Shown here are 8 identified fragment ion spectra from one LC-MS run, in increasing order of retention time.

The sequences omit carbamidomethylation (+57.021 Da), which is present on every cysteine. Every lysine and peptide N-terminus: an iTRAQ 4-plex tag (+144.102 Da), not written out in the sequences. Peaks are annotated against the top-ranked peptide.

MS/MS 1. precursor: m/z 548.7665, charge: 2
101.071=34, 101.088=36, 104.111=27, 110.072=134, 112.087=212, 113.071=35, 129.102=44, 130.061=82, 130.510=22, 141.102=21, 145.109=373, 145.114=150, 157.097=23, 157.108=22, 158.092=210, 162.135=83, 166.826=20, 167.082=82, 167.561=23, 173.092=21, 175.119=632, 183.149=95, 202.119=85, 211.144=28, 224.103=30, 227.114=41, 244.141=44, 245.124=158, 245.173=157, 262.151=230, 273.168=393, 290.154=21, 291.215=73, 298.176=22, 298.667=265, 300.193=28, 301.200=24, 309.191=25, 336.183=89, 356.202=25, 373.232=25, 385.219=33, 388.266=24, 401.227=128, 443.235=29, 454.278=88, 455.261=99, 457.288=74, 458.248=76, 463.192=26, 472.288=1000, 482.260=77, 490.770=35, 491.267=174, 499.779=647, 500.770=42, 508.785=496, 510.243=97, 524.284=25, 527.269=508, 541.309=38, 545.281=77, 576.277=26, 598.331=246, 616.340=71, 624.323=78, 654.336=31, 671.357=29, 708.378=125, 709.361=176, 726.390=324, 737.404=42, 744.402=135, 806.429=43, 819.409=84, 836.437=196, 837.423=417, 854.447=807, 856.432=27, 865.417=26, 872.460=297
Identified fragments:
175.119 → y_1 +R
262.151 → y_2 +S
472.288 → y_4 +PL
273.168 → b_1 +Q
401.227 → b_2 +Q
458.248 → b_3 +G
157.108 → y_1-18
158.092 → y_1-17
244.141 → y_2-18
245.124 → y_2-17
454.278 → y_4-18
455.261 → y_4-17
541.309 → y_5-98
598.331 → y_6-98
726.390 → y_7-98
527.269 → b_4-98
624.323 → b_5-98
737.404 → b_6-98
245.173 → a_1
373.232 → a_2
499.779 → parent-98^2
183.149 → int(PL-28)
211.144 → int(PL)
298.176 → int(PLS)
101.071 → immonium Q
112.087 → immonium R-17
145.109 → whole tag
Possible peptides:
#1 QQGS(+79.97)PLSR, probability 99%
Bond coverage: 6 of 7
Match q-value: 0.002
Taxon: Mus musculus

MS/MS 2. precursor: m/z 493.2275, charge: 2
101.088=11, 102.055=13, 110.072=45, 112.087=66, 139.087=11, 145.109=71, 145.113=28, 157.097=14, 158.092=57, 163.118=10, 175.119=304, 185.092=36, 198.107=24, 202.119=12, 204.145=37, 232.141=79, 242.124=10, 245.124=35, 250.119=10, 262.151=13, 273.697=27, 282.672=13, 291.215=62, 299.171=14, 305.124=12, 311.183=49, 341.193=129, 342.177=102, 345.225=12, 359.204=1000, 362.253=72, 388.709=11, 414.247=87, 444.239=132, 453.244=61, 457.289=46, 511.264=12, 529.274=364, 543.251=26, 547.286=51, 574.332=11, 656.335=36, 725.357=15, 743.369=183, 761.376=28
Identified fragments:
175.119 → y_1 +R
262.151 → y_2 +S
359.204 → y_3 +P
232.141 → b_1 +S
345.225 → b_2 +L
158.092 → y_1-17
245.124 → y_2-17
341.193 → y_3-18
342.177 → y_3-17
543.251 → y_5-98
656.335 → y_6-98
414.247 → b_3-98
529.274 → b_4-98
204.145 → a_1
444.239 → parent-98^2
157.097 → int(PS-28)
185.092 → int(PS)
112.087 → immonium R-17
145.109 → whole tag
Possible peptides:
#1 SLS(+79.97)DPSR, probability 99%
Bond coverage: 5 of 6
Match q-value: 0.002
Taxon: Mus musculus

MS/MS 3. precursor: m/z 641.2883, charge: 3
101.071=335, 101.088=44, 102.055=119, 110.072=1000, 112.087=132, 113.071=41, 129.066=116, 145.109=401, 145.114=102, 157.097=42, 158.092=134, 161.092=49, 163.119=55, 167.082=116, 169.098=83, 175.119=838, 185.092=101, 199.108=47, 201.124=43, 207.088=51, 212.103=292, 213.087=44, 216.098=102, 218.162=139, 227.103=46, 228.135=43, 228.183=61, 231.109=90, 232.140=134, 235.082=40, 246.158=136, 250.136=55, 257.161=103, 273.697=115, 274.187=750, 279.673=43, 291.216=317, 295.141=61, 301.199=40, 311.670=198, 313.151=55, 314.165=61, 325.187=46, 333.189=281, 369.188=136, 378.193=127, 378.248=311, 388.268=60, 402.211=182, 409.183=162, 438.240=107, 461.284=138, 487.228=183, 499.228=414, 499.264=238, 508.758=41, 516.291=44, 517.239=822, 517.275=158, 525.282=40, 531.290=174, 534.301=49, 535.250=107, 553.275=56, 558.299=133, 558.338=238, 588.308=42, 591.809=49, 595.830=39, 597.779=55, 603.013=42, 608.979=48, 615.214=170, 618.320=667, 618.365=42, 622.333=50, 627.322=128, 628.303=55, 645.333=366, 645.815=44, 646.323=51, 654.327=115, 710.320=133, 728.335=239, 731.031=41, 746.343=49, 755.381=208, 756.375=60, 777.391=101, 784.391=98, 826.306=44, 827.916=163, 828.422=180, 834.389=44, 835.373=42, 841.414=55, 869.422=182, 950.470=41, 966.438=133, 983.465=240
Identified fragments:
175.119 → y_1 +R
274.187 → y_2 +V
531.290 → y_4 +QE
618.320 → y_5 +S
755.381 → y_6 +H
378.193 → y_6^2
869.422 → y_7 +N
983.465 → y_8 +N
654.327 → y_11^2 +PNL
246.158 → b_1 +T
333.189 → b_2 +S
615.214 → b_4 +S(+79.97)D
826.306 → b_6 +PN
158.092 → y_1-17
257.161 → y_2-17
369.188 → y_6-18^2
966.438 → y_8-17
645.815 → y_11-17^2
746.343 → y_13-98^2
402.211 → b_3-98
517.239 → b_4-98
728.335 → b_6-98
841.414 → b_7-98
218.162 → a_1
185.092 → int(DP-28)
212.103 → int(PN)
213.087 → int(DP)
216.098 → int(SQ)
228.135 → int(NL)
325.187 → int(PNL)
553.275 → int(PNLNN)
101.071 → immonium Q
102.055 → immonium E
110.072 → immonium H
112.087 → immonium R-17
145.109 → whole tag
646.323 → y_11-17^2+i
Possible peptides:
#1 TSS(+79.97)DPNLNNHSQEVR, probability 99%
Bond coverage: 11 of 14
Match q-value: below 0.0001
Taxon: Mus musculus

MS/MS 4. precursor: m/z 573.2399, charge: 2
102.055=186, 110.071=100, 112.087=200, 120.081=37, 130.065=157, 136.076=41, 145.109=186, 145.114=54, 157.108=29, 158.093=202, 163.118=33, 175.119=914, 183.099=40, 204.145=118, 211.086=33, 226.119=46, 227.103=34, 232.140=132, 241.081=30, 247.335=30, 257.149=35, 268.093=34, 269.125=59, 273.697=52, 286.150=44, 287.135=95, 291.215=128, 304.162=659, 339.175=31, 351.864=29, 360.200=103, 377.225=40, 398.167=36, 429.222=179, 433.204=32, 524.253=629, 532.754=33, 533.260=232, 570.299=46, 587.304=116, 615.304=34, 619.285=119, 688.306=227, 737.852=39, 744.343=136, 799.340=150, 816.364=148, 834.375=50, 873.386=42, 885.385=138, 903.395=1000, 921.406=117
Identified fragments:
175.119 → y_1 +R
304.162 → y_2 +E
433.204 → y_3 +E
619.285 → y_4 +W
232.140 → b_1 +S
360.200 → b_2 +Q
157.108 → y_1-18
158.093 → y_1-17
286.150 → y_2-18
287.135 → y_2-17
688.306 → y_5-98
816.364 → y_6-98
429.222 → b_3-98
615.304 → b_4-98
744.343 → b_5-98
873.386 → b_6-98
204.145 → a_1
524.253 → parent-98^2
102.055 → immonium E
112.087 → immonium R-17
145.109 → whole tag
Possible peptides:
#1 SQS(+79.97)WEER, probability 99%
Bond coverage: 6 of 6
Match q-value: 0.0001
Taxon: Mus musculus

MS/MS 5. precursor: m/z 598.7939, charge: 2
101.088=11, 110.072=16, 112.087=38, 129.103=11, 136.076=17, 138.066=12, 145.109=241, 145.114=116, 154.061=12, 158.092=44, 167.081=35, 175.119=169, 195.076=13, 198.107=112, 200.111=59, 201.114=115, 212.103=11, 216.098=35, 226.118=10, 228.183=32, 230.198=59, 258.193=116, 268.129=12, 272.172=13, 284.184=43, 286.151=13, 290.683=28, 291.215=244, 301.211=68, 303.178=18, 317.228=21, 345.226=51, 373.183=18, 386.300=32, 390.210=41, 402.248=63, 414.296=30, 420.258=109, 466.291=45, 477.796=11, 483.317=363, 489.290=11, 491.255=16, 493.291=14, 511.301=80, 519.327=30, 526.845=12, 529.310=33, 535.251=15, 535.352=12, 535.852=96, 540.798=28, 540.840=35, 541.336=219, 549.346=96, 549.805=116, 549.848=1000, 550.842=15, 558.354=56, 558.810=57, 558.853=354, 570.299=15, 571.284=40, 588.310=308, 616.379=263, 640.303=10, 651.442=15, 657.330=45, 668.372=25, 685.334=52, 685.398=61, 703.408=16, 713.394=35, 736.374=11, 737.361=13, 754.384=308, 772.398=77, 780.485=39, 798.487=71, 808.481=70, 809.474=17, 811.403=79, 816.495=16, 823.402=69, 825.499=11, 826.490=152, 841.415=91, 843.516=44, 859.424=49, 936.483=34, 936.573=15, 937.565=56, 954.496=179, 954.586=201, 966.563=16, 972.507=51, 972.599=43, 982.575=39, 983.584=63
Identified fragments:
175.119 → y_1 +R
303.178 → y_2 +Q
390.210 → y_3 +S
491.255 → y_4 +T
588.310 → y_5 +P
258.193 → b_1 +L
345.226 → b_2 +S
158.092 → y_1-17
286.151 → y_2-17
373.183 → y_3-17
570.299 → y_5-18
571.284 → y_5-17
657.330 → y_6-98
754.384 → y_7-98
841.415 → y_8-98
511.301 → b_4-98
230.198 → a_1
317.228 → a_2
549.805 → parent-98^2
112.087 → immonium R-17
145.109 → whole tag
Possible peptides:
#1 LSPS(+79.97)PTSQR, probability 98%
Bond coverage: 7 of 8
Taxon: Mus musculus

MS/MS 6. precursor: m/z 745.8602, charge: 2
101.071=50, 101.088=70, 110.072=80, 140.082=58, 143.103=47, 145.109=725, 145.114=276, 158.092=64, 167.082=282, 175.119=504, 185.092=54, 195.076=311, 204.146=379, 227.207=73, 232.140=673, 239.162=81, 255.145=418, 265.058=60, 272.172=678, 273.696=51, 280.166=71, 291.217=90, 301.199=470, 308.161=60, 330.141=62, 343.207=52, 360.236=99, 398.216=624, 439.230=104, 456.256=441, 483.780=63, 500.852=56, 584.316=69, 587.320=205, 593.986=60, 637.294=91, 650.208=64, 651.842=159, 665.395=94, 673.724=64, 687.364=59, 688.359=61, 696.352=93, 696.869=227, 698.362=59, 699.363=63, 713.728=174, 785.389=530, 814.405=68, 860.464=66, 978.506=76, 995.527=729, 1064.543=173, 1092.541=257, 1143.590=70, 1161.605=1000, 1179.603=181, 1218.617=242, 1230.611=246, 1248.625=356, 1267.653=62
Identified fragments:
175.119 → y_1 +R
272.172 → y_2 +P
456.256 → y_4 +PS
584.316 → y_5 +Q
698.362 → y_6 +N
785.389 → y_7 +S
995.527 → y_9 +PI
232.140 → b_1 +S
158.092 → y_1-17
255.145 → y_2-17
439.230 → y_4-17
978.506 → y_9-17
1064.543 → y_10-98
1161.605 → y_11-98
398.216 → b_3-98
1218.617 → b_11-98
204.146 → a_1
301.199 → a_2
696.869 → parent-98^2
167.082 → int(PS-18)
185.092 → int(PS)
265.058 → int(PS(+79.97))
330.141 → int(SNQ)
101.071 → immonium Q
145.109 → whole tag
Possible peptides:
#1 SPS(+79.97)PISNQPSPR, probability 99%
Bond coverage: 8 of 11
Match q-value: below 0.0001
Taxon: Mus musculus

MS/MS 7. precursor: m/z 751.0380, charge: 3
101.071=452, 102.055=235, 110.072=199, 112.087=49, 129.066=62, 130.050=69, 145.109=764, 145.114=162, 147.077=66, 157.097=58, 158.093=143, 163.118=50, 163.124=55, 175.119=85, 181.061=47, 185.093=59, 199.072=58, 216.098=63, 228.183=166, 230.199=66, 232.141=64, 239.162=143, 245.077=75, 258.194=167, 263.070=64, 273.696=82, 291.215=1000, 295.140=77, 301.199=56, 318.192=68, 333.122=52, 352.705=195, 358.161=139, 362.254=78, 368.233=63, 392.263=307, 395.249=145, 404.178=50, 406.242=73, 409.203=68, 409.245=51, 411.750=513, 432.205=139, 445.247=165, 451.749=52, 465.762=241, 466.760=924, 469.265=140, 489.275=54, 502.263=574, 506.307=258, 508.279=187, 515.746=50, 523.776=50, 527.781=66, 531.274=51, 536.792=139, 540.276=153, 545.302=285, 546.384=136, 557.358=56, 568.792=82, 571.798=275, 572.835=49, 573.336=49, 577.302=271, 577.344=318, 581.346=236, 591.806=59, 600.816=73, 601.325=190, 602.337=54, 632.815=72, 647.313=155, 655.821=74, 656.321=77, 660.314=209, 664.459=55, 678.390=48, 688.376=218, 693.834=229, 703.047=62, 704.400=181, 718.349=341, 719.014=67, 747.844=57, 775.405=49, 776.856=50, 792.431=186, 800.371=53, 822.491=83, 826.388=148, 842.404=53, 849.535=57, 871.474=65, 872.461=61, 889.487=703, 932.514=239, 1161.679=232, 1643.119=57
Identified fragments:
291.215 → y_1 +K
392.263 → y_2 +T
506.307 → y_3 +N
577.344 → y_4 +A
792.431 → y_6 +SQ
889.487 → y_7 +P
445.247 → y_7^2
318.192 → b_3^2 +KSM
515.746 → b_6^2 +S(+79.97)LD
489.275 → y_3-17
688.376 → y_5-17
775.405 → y_6-17
871.474 → y_7-18
872.461 → y_7-17
704.400 → b_4-98
352.705 → b_4-98^2
409.245 → b_5-98^2
932.514 → b_6-98
466.760 → b_6-98^2
540.276 → b_7-98^2
568.792 → b_8-98^2
632.815 → b_9-98^2
333.122 → int(M(+15.99)GQ)
101.071 → immonium Q
145.109 → whole tag
Possible peptides:
#1 KSMS(+79.97)LDM(+15.99)GQPSQANTK, probability 90%
Bond coverage: 8 of 15
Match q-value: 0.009
Taxon: Mus musculus

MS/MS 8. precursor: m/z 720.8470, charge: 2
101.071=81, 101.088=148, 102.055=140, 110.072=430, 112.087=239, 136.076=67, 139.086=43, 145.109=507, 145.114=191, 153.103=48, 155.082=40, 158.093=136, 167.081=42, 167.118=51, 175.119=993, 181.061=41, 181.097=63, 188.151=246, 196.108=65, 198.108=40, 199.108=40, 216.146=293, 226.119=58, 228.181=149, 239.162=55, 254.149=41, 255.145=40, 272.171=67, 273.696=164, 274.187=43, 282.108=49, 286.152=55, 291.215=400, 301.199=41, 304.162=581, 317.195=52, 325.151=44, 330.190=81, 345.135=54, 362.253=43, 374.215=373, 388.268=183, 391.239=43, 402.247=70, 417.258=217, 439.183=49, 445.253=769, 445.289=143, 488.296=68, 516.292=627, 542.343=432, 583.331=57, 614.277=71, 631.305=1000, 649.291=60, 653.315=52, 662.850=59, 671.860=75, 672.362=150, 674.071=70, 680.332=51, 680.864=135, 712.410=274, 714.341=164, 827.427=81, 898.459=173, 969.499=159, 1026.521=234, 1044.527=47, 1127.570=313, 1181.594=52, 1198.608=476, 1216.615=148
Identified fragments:
175.119 → y_1 +R
304.162 → y_2 +E
631.305 → y_5 +PTE
216.146 → b_1 +A
317.195 → b_2 +T
374.215 → b_3 +G
445.253 → b_4 +A
516.292 → b_5 +A
158.093 → y_1-17
286.152 → y_2-18
614.277 → y_5-17
714.341 → y_6-98
827.427 → y_7-98
898.459 → y_8-98
969.499 → y_9-98
1026.521 → y_10-98
1127.570 → y_11-98
712.410 → b_7-98
188.151 → a_1
417.258 → a_4
488.296 → a_5
671.860 → parent-98^2
181.097 → int(PT-18)
199.108 → int(PT)
102.055 → immonium E
112.087 → immonium R-17
145.109 → whole tag
Possible peptides:
#1 ATGAALT(+79.97)PTEER, probability 99%
Bond coverage: 8 of 11
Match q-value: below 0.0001
Taxon: Mus musculus

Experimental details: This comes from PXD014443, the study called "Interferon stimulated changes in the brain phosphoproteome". Source organism: Mus musculus. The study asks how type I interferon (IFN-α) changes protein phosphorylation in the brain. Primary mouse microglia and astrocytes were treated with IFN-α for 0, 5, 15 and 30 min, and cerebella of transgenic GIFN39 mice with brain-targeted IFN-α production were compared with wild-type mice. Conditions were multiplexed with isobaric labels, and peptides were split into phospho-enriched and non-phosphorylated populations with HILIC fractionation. The digest was prepared with trypsin. Tandem mass spectra were obtained on Q Exactive.